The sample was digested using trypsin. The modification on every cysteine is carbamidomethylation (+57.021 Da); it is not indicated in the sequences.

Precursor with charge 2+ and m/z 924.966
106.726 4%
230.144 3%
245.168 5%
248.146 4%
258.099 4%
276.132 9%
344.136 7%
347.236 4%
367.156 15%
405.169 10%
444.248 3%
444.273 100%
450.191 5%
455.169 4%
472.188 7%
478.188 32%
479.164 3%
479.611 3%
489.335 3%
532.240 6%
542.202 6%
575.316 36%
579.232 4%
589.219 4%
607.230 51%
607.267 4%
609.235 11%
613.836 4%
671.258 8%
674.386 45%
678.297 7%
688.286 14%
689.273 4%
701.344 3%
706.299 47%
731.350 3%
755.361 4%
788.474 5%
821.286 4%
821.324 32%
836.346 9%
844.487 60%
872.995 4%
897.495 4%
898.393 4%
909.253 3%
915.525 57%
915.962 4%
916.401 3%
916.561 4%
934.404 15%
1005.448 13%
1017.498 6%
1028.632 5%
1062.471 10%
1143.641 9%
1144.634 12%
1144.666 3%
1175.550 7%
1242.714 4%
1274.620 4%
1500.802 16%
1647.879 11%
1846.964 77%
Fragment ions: 444.273: y4; 575.316: y5 +M; 674.386: y6 +V; 844.487: y8 +GI; 915.525: y9 +A; 1028.632: y10 +I; 1143.641: y11 +D; 1242.714: y12 +V; 478.188: b4; 607.230: b5 +E; 706.299: b6 +V; 821.324: b7 +D; 934.404: b8 +I; 1005.448: b9 +A; 1062.471: b10 +G; 1175.550: b11 +I; 1274.620: b12 +V; 230.144: y2-18; 589.219: b5-18; 688.286: b6-18; 689.273: b6-17; 916.401: b8-18; 915.962: precursor-18^2; 276.132: internal FQ
Candidate peptides:
1) DSFQEVDIAGIVMPVTK	99%
Bonds covered: 10 of 16
Residues the ladder does not order: D1-Q4, P14-K17